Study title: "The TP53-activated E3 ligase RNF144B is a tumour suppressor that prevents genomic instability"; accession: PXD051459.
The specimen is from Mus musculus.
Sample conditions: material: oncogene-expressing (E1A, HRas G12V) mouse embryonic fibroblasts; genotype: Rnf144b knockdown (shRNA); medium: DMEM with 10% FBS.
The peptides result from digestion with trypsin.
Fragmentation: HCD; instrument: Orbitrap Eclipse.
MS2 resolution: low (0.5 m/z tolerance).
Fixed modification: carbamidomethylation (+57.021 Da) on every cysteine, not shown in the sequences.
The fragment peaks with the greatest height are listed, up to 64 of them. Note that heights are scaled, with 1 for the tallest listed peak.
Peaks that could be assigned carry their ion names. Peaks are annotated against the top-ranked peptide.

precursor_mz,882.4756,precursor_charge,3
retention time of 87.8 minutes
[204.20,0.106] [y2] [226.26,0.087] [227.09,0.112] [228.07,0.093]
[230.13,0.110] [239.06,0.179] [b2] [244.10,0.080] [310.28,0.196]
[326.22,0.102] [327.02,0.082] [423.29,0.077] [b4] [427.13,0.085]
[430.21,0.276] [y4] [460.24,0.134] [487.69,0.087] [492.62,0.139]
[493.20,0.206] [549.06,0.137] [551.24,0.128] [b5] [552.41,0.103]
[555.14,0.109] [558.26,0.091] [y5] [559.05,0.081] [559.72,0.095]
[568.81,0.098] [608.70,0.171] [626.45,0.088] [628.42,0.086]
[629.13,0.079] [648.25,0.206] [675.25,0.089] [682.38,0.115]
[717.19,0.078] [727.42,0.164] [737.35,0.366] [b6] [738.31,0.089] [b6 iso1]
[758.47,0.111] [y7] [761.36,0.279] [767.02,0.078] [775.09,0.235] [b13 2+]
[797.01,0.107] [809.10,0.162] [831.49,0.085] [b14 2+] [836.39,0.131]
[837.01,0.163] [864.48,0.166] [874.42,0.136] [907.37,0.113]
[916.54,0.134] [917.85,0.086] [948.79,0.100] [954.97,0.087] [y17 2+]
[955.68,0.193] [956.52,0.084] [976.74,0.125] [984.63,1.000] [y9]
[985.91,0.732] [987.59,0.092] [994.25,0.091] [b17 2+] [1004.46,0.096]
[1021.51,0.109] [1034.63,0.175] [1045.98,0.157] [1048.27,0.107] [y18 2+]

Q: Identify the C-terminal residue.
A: The residue is lysine (K).

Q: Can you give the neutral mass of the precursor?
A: 2644.405 Da, obtained as 3 × (m/z − 1.00728).

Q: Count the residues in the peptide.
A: 23 residues in total.

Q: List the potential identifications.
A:
#1 THALQWPSLTVQWLPEVTKPEGK | 99%

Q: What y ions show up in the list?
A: y2, y4, y5, y7, y9, y17 and y18.